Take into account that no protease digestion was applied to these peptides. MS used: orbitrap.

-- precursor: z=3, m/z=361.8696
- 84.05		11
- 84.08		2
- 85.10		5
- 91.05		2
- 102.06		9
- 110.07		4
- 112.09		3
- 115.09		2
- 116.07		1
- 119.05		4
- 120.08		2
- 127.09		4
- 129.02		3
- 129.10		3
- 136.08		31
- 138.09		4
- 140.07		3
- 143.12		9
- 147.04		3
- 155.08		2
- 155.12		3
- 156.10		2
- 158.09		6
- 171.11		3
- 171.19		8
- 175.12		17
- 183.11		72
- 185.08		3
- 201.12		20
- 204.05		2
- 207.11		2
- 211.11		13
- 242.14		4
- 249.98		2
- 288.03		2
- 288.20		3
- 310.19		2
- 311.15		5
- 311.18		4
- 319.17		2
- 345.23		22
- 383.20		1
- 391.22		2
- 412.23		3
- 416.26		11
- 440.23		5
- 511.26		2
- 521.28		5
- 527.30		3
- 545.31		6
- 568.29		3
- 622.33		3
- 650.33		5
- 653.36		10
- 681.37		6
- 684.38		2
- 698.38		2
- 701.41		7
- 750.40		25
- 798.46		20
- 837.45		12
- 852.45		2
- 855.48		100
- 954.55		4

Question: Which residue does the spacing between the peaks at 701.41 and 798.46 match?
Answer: The spacing comes out at 97.05. That corresponds to proline (P), residue mass 97.05.

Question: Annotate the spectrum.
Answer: 84.05 [Imm-E-H2O], 102.06 [a1+], 112.09 [Imm-R-NH3], 127.09 [int(GP-CO)], 143.12 [int(GL-CO)], 155.08 [int(GP)], 158.09 [y1-NH3+], 171.11 [int(GL)], 175.12 [y1+], 201.12 [a2+], 211.11 [b2-H2O+], 288.20 [y2+], 311.18 [int(GPR)], 345.23 [y3+], 383.20 [int(PRE)], 391.22 [y7-NH3++], 416.26 [y4+], 440.23 [int(GPRE)], 511.26 [int(PREAG)], 521.28 [b5-H2O+], 527.30 [y5-H2O+], 545.31 [y5+], 650.33 [b6-H2O+], 684.38 [y6-NH3+], 701.41 [y6+], 798.46 [y7+], 855.48 [y8+], 954.55 [y9+]

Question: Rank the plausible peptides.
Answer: EVGPREAGLR, 99%